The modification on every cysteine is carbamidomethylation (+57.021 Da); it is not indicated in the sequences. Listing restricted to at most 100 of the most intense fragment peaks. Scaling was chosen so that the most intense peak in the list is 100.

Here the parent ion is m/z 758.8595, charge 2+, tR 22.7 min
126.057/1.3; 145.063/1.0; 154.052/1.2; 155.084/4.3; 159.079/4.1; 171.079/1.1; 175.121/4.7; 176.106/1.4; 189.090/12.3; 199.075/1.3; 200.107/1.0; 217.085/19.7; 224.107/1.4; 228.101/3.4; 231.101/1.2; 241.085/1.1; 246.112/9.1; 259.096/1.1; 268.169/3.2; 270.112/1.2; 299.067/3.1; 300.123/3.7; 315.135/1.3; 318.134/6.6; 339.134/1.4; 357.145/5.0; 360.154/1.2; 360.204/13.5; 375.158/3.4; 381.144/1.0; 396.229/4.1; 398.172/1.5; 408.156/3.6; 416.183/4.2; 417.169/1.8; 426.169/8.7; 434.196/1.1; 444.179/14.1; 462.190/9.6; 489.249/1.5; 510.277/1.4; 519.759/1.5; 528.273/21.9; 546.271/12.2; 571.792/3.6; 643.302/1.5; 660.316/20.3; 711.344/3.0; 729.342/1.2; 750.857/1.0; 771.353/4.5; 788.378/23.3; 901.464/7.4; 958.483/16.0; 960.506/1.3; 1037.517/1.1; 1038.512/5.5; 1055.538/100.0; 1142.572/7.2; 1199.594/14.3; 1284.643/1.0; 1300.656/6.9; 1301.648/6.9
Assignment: SETGSPGLQNGEGQR
Estimated confidence: 99%
Modifications: none
Chemical formula: C59H97N21O26
Precursor mass error: +8.6 ppm
Share of listed intensity explained: 86%
Bonds covered: 12 of 14
Protein match: Dematin (DMTN, Q08495)
Residues: 311-325
Taxon: Homo sapiens
Order taken from the database: S1-E2, G13-Q14
Peaks accounted for: y1 +R at 175.121, y3 +GQ at 360.204, y4 +E at 489.249, y5 +G at 546.271, y6 +N at 660.316, y7 +Q at 788.378, y8 +L at 901.464, y9 +G at 958.483, y10 +P at 1055.538, y10++ at 528.273, y11 +S at 1142.572, y11++ at 571.792, y12 +G at 1199.594, b2 +SE at 217.085, b3 +T at 318.134, b4 +G at 375.158, b5 +S at 462.190, y7-NH3 at 771.353, y10-NH3 at 1038.512, y10-NH3++ at 519.759, b2-H2O at 199.075, b3-H2O at 300.123, b4-H2O at 357.145, b5-H2O at 444.179, b8-H2O at 711.344, a2 at 189.090, a5 at 434.196, internal-GS at 145.063, internal-PG at 155.084, internal-TG at 159.079, internal-TGS-H2O at 228.101, internal-ET at 231.101, internal-TGS at 246.112, internal-PGL at 268.169, internal-EGQ at 315.135, internal-PGLQ at 396.229, internal-PGLQN at 510.277

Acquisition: In terms of species, the sample is from Homo sapiens. Fragmentation was done with HCD.